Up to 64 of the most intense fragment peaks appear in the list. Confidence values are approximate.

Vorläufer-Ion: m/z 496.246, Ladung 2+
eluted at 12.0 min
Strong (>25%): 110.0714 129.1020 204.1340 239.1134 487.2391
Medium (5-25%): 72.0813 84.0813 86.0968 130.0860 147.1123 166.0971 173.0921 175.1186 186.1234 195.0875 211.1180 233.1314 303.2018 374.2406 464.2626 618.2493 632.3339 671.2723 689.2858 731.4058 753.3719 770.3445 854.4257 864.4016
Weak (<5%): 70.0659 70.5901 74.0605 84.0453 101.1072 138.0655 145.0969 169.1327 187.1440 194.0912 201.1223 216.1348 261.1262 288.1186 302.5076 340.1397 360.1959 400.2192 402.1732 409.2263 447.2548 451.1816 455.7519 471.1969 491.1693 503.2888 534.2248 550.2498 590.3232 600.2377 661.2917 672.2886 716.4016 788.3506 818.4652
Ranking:
  HTYSEAVGK, high
Formula: C43H66N12O15
Calculated monoisotopic mass: 990.4771 Da
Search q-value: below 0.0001
Protein match: Isocitrate dehydrogenase [NAD] subunit, mitochondrial (A0A7M7QYD1)
Precursor neutral mass: 990.477 Da
Residues the ladder does not order: none
Fragment matches: 110.0714 is immonium H; 204.1340 is y2; 487.2391 is precursor-H2O(2+); 129.1020 is y1-H2O; 239.1134 is b2; 72.0813 is immonium V; 147.1123 is y1; 84.0813 is immonium K-NH3; 186.1234 is y2-H2O; 753.3719 is y7; 854.4257 is y8; 689.2858 is b6; 303.2018 is y3; 130.0860 is y1-NH3; 671.2723 is b6-H2O; 618.2493 is b5; 770.3445 is b7-H2O; 374.2406 is y4; 211.1180 is a2; 590.3232 is y6; 74.0605 is immonium T; 288.1186 is internal-SEA; 661.2917 is a6; 451.1816 is internal-YSEA; 788.3506 is b7; 503.2888 is y5; 101.1072 is immonium K; 600.2377 is b5-H2O; 471.1969 is b4-H2O; 402.1732 is b3; 84.0453 is immonium E-H2O

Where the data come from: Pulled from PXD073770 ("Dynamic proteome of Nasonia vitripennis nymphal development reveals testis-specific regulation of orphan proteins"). Species of origin: Nasonia vitripennis. enzyme=trypsin. Measured on Q Exactive HF.